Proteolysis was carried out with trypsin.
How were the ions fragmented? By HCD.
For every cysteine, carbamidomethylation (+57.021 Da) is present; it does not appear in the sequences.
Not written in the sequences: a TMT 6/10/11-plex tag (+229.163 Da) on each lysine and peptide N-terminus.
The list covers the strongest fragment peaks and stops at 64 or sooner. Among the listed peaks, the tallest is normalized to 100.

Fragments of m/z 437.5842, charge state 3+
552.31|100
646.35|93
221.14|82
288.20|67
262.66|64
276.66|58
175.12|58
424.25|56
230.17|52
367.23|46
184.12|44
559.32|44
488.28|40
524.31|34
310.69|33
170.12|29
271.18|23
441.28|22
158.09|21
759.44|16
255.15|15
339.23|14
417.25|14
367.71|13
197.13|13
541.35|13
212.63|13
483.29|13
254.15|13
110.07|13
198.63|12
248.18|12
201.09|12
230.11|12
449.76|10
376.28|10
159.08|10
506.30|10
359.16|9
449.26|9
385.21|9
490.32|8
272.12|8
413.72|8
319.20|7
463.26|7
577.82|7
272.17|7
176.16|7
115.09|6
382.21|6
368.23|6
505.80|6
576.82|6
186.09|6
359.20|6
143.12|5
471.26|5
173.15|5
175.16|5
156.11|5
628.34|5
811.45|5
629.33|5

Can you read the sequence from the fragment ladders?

The neutral mass calculated from the precursor m/z 437.5842 and charge 3+ is 1309.731 Da.

Beginning at water plus a proton (19.018), read the y ions from the C-terminus:
y1 175.12: +156.10 = R
y2 288.20: +113.08 = L/I
y3 417.25: +129.05 = E
y4 488.28: +71.03 = A
y5 559.32: +71.04 = A
y6 646.35: +87.03 = S
y7 759.44: +113.09 = L/I
MH+ minus the last y ion: 551.30 = a gap (residues unknown)

b ladder, read from the N-terminal end, beginning with a proton (1.007):
b1 367.23: +366.22 = H with the terminal +229.16
b2 424.25: +57.02 = G
b3 552.31: +128.06 = Q

Record: peptide HGQISAAELR, matched; mass 1309.731 Da, calculated. Telling L from I takes more than these masses.

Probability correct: 99%
Explained peaks:
- Imm-H, 110.07
- y1-NH3, 158.09
- int. SA, 159.08
- y1, 175.12
- b1 2+, 184.12
- int. GQ, 186.09
- int. AE, 201.09
- b2 2+, 212.63
- int. SAA, 230.11
- cleaved tag, 230.17
- y2-NH3, 271.18
- int. AAE, 272.12
- b3 2+, 276.66
- y2, 288.20
- a1, 339.23
- int. SAAE, 359.16
- b1, 367.23
- b5-H2O 2+, 367.71
- y3, 417.25
- b2, 424.25
- y4-NH3, 471.26
- y4, 488.28
- a3, 524.31
- b3, 552.31
- y5, 559.32
- y6-H2O, 628.34
- y6, 646.35
- y7, 759.44